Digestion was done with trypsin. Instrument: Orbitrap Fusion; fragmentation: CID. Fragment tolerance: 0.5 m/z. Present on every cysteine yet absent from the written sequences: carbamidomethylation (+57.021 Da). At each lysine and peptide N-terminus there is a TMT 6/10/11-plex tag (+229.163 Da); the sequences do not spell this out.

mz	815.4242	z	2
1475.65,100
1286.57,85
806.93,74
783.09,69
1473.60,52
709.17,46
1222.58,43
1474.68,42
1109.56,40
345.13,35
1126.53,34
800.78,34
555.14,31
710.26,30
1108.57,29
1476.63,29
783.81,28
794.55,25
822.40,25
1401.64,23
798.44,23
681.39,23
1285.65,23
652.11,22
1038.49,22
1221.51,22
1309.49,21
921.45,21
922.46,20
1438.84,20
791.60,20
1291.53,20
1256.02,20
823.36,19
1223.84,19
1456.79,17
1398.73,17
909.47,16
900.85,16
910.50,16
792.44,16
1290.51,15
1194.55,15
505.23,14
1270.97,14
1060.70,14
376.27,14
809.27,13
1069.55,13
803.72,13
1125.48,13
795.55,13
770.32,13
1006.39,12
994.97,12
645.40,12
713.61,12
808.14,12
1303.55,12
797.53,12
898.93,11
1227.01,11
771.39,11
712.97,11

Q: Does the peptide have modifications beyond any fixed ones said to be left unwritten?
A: No, nothing to report.

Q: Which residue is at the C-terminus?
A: That is arginine (R).

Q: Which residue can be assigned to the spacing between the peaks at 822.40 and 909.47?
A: Observed 87.07, residue mass 87.03, matched to serine (S).

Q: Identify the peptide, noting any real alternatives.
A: DCGFLSQALSFR (0.90)

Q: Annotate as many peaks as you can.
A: [(345.13, "b1"), (505.23, "b2"), (681.39, "a4"), (709.17, "b4"), (822.40, "b5"), (909.47, "b6"), (921.45, "y8"), (1108.57, "b8"), (1125.48, "y10"), (1221.51, "b9"), (1285.65, "y11"), (1291.53, "b10-NH3")]

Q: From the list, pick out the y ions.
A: y8, y10 and y11.